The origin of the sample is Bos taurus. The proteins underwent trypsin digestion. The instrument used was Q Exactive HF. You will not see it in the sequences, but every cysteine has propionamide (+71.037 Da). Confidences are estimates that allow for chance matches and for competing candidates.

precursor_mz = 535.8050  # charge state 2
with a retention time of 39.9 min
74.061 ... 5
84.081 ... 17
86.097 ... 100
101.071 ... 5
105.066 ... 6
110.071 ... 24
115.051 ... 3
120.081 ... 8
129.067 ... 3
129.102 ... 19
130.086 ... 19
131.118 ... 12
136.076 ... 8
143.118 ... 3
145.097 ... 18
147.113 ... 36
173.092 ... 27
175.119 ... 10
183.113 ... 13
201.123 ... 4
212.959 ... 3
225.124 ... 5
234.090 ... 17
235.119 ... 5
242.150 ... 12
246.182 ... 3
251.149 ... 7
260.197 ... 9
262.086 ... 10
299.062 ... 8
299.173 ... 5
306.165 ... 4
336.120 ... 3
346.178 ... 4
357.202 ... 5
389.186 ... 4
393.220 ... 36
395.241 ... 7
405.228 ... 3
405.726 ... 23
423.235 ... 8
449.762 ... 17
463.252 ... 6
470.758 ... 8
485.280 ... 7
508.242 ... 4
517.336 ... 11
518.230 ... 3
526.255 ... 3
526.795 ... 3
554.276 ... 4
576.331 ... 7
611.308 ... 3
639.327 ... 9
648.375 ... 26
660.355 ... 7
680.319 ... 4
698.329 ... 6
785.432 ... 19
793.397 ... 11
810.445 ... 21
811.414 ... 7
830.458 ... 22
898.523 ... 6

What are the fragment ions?
147.113 y1, 260.197 y2, 517.336 y5, 648.375 y6, 785.432 y7, 393.220 y7^2, 898.523 y8, 449.762 y8^2, 485.280 y9^2, 173.092 b2, 423.235 b4, 554.276 b5, 698.329 b7, 811.414 b8, 129.102 y1-H2O, 130.086 y1-NH3, 405.228 b4-H2O, 680.319 b7-H2O, 793.397 b8-H2O, 74.061 a1, 145.097 a2, 395.241 a4, 526.795 p-H2O^2, 183.113 int SL-H2O, 201.123 int SL, 251.149 int LH, 389.186 int MGSL, 84.081 Imm-K-NH3, 86.097 Imm-L/I, 110.071 Imm-H

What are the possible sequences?
1) TALHMGSLIK [99%]

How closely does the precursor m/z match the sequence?
By calculation the m/z is 535.8050, which means an error of 0.0 ppm.

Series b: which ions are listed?
b2, b4, b5, b7 and b8.

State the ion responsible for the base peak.
The ion Imm-L/I accounts for m/z 86.097: the immonium ion of leucine or isoleucine.